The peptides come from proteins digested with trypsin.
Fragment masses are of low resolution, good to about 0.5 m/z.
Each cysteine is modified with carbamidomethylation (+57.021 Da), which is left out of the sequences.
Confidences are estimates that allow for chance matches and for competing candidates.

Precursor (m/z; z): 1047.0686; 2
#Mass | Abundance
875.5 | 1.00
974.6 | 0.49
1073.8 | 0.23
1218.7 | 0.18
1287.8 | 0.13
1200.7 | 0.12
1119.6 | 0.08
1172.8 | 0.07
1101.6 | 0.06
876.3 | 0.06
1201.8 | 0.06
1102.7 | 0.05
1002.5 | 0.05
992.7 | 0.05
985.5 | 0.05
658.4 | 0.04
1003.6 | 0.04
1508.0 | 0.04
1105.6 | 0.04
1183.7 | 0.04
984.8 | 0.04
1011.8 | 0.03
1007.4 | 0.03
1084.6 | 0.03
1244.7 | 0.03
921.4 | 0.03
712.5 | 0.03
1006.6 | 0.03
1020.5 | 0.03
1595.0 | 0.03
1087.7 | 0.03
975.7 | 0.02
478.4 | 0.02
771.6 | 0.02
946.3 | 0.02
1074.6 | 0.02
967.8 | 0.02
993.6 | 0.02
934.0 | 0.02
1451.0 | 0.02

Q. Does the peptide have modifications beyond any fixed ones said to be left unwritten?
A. No reportable modification.

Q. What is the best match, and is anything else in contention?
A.
* LLTGNSGYDVVVPSNVFLAK: very high, 99%

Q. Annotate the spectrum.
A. y4 = 478.4, y8 = 875.5, y9 = 974.6, y10 = 1073.8, y11 = 1172.8, y12 = 1287.8, y13 = 1451.0, y14 = 1508.0, y15 = 1595.0, y18++ = 934.0, b9 = 921.4, b10 = 1020.5, b11 = 1119.6, b12 = 1218.7, b10-H2O = 1002.5, b11-H2O = 1101.6, b12-H2O = 1200.7, y8 M+1 = 876.3, y9 M+1 = 975.7, y10 M+1 = 1074.6

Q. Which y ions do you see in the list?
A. y4, y8, y9, y10, y11, y12, y13, y14, y15 and y18.

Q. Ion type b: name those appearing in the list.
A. b9, b10, b11 and b12.